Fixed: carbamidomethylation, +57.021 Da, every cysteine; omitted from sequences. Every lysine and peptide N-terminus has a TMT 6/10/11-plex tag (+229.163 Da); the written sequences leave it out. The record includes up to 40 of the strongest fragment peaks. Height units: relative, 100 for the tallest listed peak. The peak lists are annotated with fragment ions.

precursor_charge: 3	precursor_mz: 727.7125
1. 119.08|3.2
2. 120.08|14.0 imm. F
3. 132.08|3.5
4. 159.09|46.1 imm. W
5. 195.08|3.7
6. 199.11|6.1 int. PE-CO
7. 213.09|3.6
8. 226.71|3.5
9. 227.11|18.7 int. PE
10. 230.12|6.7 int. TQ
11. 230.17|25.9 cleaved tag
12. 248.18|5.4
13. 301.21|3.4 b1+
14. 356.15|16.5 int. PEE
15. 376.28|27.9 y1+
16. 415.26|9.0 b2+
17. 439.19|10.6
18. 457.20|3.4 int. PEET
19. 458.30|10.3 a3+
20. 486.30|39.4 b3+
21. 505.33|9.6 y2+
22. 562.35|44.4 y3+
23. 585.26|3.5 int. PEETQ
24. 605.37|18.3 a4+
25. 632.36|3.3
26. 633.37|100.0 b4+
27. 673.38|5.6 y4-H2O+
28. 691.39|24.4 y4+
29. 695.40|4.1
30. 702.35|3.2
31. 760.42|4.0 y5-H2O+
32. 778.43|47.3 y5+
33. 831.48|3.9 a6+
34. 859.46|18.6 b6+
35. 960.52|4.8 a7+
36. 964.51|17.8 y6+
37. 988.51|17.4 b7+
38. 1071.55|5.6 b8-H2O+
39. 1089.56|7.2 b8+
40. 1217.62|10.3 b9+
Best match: ANAFPEETQWSEGEK 99%
Modifications: only the fixed ones | Bonds covered: 13 of 14 | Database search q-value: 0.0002 | Order taken from the database: P5-E6

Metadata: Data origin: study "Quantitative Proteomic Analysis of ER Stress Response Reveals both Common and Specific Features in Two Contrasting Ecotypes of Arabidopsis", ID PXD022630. Sample source (organism): Arabidopsis thaliana. Sample details: material: whole seedlings. Proteins were subjected to digestion with trypsin. The measurements used Q Exactive as the mass spectrometer and HCD for fragmentation.